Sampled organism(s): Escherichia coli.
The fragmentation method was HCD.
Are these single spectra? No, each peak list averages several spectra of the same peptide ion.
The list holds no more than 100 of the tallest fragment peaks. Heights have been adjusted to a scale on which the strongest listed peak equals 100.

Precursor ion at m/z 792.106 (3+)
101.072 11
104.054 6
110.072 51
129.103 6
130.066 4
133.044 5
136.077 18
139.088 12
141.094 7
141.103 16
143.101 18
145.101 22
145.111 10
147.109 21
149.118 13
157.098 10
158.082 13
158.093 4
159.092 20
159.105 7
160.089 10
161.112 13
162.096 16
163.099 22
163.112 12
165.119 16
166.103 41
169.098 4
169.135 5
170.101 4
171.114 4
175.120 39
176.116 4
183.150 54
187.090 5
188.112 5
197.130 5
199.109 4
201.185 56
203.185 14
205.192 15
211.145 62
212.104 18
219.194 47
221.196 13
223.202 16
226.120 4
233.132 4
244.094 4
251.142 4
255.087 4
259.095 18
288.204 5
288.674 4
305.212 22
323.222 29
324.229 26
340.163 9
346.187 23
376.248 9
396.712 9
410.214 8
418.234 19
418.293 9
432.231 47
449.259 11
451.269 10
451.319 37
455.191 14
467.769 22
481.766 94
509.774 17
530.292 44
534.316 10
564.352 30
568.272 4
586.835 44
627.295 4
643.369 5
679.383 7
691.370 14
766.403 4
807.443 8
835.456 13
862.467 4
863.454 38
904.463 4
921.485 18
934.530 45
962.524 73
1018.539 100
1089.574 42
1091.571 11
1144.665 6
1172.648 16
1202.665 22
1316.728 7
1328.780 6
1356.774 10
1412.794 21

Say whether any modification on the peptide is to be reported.
Yes: an iTRAQ 8-plex tag on the N-terminus.

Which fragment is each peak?
175.120 y_1, 288.204 y_2, 451.269 y_3, 564.352 y_4, 679.383 y_5, 807.443 y_6, 921.485 y_7, 1018.539 y_8, 509.774 y_8²⁺, 1089.574 y_9, 1202.665 y_10, 1412.794 y_12, 288.674 b_2²⁺, 691.370 b_3, 346.187 b_3²⁺, 396.712 b_4²⁺, 863.454 b_5, 432.231 b_5²⁺, 962.524 b_6, 481.766 b_6²⁺, 530.292 b_7²⁺, 1172.648 b_8, 586.835 b_8²⁺, 643.369 b_9²⁺, 1356.774 b_10, 158.093 y_1-NH3, 904.463 y_7-NH3, 835.456 a_5, 934.530 a_6, 1144.665 a_8, 1328.780 a_10, 141.103 internal AP-CO, 169.098 internal AP, 169.135 internal VP-CO, 171.114 internal AV, 183.150 internal PL-CO, 197.130 internal VP, 211.145 internal PL, 212.104 internal PN, 244.094 internal QD, 324.229 internal PLL, 340.163 internal PNQ, 455.191 internal PNQD, 568.272 internal PNQDI, 101.072 Q immonium, 136.077 Y immonium, 305.212 intact tag

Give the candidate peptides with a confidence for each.
(itraq8)-RDDTAVPLLAPNQDIYLR
ID confidence: confident, 99%

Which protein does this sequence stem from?
Protein HemX (hemX, P09127), residues 263 to 280.